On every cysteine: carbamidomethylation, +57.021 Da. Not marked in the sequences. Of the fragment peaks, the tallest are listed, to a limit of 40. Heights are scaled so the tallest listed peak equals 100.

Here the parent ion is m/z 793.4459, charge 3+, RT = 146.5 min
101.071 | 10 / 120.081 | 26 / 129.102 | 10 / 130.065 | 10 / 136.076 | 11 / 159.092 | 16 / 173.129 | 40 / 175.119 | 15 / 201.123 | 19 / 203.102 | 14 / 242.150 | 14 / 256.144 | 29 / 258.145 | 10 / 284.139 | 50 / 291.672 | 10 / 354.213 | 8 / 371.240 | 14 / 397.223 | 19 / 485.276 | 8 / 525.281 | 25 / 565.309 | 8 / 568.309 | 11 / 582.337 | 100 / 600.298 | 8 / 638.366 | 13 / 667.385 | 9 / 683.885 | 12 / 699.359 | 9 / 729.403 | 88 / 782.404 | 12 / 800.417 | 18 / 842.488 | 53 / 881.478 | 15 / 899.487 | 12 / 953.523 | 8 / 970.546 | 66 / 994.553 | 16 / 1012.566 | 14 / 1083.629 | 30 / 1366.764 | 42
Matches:
* TVGAGSLVDVLPWLQLFPNPVR, probability 0.99
Molecular formula: C112H176N28O29
Precursor error: +0.0 ppm
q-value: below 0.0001
Taxon: Mus musculus
Observed mass: 2377.316 Da
Order not shown by the fragments: T1-V2, A4-D9, P12-W13, P18-N19, P20-V21
Assigned peaks: [(101.071, "Q immonium"), (120.081, "F immonium"), (159.092, "W immonium"), (173.129, "a2"), (175.119, "y1"), (201.123, "b2"), (242.150, "internal LQ"), (256.144, "internal PW-CO"), (258.145, "b3"), (284.139, "internal PW"), (291.672, "y5²⁺"), (354.213, "y3-NH3"), (371.240, "y3"), (397.223, "internal LPW"), (525.281, "internal PWLQ"), (565.309, "y5-NH3"), (568.309, "b7-H2O"), (582.337, "y5"), (638.366, "internal PWLQL"), (683.885, "y11²⁺"), (729.403, "y6"), (782.404, "b9-H2O"), (800.417, "b9"), (842.488, "y7"), (881.478, "b10-H2O"), (899.487, "b10"), (953.523, "y8-NH3"), (970.546, "y8"), (994.553, "b11-H2O"), (1012.566, "b11"), (1083.629, "y9"), (1366.764, "y11")]

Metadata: Sample organism: Mus musculus. Sample details: genotype: wild type; material: spleen; extract: integral membrane fraction (carbonate-extracted); time: adult. Digest: trypsin.